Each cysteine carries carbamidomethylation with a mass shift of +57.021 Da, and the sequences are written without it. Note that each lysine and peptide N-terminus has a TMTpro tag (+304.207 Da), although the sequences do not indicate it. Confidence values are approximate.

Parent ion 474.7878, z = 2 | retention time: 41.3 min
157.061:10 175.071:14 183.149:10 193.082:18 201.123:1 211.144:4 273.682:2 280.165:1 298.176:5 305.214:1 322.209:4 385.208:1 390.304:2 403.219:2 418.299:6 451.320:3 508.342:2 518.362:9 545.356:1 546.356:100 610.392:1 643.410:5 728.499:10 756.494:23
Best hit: LGAPISS 95%
Modifications: only the fixed ones; Formula: C36[13C]7H74N8[15N]2O13; Measured neutral mass: 947.561 Da; Stretches of unproven order: G2-A3
Ion assignments: {"193.08": "y2", "403.22": "y4", "418.30": "b1", "546.36": "b3", "643.41": "b4", "756.49": "b5", "175.07": "y2-H2O", "385.21": "y4-H2O", "390.30": "a1", "518.36": "a3", "728.50": "a5", "183.15": "internal PI-CO", "201.12": "internal IS", "211.14": "internal PI", "280.17": "internal PIS-H2O", "298.18": "internal PIS", "305.21": "intact tag"}

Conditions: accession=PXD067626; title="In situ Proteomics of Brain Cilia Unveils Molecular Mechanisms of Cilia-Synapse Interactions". Source organism: Mus musculus. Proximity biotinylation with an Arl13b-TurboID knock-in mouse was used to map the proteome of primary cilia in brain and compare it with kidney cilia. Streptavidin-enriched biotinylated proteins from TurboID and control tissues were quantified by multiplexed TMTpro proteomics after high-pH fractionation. The sample: extract: streptavidin-enriched biotinylated proteins; fraction: fraction 5. Protease used: trypsin. Spectra were acquired by HCD fragmentation.